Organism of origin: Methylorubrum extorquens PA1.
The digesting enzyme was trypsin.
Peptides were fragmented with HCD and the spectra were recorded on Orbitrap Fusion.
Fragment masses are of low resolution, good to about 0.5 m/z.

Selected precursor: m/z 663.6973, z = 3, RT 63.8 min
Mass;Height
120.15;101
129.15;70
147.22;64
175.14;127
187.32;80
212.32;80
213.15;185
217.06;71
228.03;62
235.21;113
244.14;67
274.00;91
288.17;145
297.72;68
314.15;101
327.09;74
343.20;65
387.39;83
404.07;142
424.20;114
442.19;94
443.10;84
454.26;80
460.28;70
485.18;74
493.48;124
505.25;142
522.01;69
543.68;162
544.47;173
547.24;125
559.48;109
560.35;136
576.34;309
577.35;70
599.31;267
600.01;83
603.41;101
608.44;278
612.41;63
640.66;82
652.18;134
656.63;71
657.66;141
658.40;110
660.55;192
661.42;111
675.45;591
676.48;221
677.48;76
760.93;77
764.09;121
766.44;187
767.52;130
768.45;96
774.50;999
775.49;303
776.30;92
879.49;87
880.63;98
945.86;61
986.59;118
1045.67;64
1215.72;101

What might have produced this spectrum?
RFGVSLNPDTQVVATLGSK
Probability correct: 99%

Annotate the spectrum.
{"F immonium": 120.15, "y1": 147.22, "y2-17": 217.06, "b3-18": 343.20, "y4": 404.07, "b4-18": 442.19, "b4": 460.28, "y5": 505.25, "b10^2": 544.47, "b5": 547.24, "y6": 576.34, "y6 M+1": 577.35, "b11-18^2 or y12-18^2": 599.31, "b11^2 or y12^2": 608.44, "b6": 660.55, "y7": 675.45, "y7 M+1": 676.48, "y8 or b7": 774.50, "b9": 986.59, "y12 or b11": 1215.72}

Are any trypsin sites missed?
Count: 1. Location: after R1.